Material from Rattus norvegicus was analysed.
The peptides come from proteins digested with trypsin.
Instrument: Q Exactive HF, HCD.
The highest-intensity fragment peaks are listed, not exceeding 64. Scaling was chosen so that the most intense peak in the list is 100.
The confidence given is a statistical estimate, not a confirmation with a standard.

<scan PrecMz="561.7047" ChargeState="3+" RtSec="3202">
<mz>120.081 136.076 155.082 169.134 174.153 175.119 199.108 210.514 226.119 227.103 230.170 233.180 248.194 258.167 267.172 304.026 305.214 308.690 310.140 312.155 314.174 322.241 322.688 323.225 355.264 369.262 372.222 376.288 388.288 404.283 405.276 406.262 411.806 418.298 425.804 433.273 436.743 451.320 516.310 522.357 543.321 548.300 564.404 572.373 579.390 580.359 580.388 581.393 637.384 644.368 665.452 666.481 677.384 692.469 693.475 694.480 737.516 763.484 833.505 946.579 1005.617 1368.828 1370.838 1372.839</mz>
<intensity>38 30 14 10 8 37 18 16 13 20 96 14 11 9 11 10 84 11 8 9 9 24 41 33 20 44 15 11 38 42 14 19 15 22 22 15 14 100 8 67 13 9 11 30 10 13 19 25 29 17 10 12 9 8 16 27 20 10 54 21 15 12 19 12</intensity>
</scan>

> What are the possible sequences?
[+304.2071]-K[+304.2071]LPVDAK[+304.2071] (confident)

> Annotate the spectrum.
- 305.214: whole tag
- 312.155: int(PVD)
- 369.262: b1++
- 425.804: b2++
- 451.320: y1
- 522.357: y2
- 572.373: b5-H2O++
- 637.384: y3
- 737.516: b1
- 833.505: y5

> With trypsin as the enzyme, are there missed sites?
The missed-cleavage count is 1, with no cut after K1.